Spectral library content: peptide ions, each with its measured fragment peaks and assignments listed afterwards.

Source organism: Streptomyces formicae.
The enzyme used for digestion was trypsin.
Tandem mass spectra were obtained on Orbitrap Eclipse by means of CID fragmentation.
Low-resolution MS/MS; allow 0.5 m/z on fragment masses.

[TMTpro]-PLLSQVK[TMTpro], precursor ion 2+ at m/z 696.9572
230.06	3	?
305.08	5	?
451.31	32	y1+
473.23	3	?
477.16	11	?
487.34	4	a2+
490.17	3	?
515.34	25	b2+
544.83	4	?
550.38	21	y2+
592.25	31	?
593.13	3	?
600.45	5	a3+
628.40	49	b3+
629.32	3	b3+ M+1
670.38	3	?
678.41	12	y3+
687.88	18	prec-H2O++
688.42	14	?
715.49	12	b4+
765.53	52	y4+
766.41	6	y4+ M+1
790.42	14	?
791.22	3	?
801.49	30	?
802.47	9	?
825.50	4	b5-H2O+
843.48	15	b5+
878.50	14	y5+
878.95	3	?
879.44	3	?
903.42	17	?
904.43	3	?
916.46	17	?
917.61	4	?
942.56	31	b6+
943.51	3	b6+ M+1
991.61	6	y6+
1031.45	3	?
1088.69	11	?
1089.63	8	?
1090.65	3	?
1161.60	3	?
1163.68	21	?
1164.12	2	?
1164.81	3	?
1215.56	3	?
1218.64	19	?
1219.56	5	?
1220.50	4	?
1220.90	2	?
1231.43	4	?
1231.80	7	?
1232.67	50	?
1233.66	24	?
1234.77	25	?
1235.67	71	?
1236.70	100	?
1237.74	99	?
1238.69	33	?
1239.15	4	?
1239.54	3	?
1262.65	5	?
1264.60	5	?
Reliability: 99%

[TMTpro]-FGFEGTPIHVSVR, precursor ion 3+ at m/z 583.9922
299.20	24	y5++
328.69	6	b3++
360.69	6	?
361.22	20	y3+
393.22	11	?
396.27	8	?
404.26	90	y7++
404.80	20	?
421.73	13	?
449.39	22	?
452.36	6	b1+
454.76	6	y8++
458.28	6	?
460.33	27	y4+
461.40	6	y4+ M+1
463.20	10	?
472.26	13	b6++
474.27	28	?
474.83	14	?
483.27	14	y9++
509.32	19	b2+
511.85	12	b7-H2O++
531.35	13	?
548.29	9	y10++
548.88	9	?
549.39	6	?
563.40	9	?
566.24	22	?
567.32	10	?
569.32	18	?
569.73	13	?
572.02	12	?
572.42	14	?
574.86	11	?
575.40	9	?
578.09	84	prec-H2O+++
597.34	40	y5+
598.37	10	y5+ M+1
636.75	7	?
645.85	15	b9++
646.35	11	?
656.38	29	b3+
657.37	7	b3+ M+1
686.45	6	b10-H2O++
695.59	17	b10++
710.47	13	y6+
779.38	7	b12-H2O++
785.43	46	b4+
786.50	15	b4+ M+1
788.37	8	b12++
791.52	10	?
792.50	6	?
797.48	8	?
797.99	8	?
798.50	8	?
807.54	100	y7+
808.52	29	y7+ M+1
842.47	25	b5+
843.42	7	b5+ M+1
925.48	9	b6-H2O+
943.52	57	b6+
944.49	18	b6+ M+1
965.57	7	y9+
1153.56	6	b8+
Reliability: 99%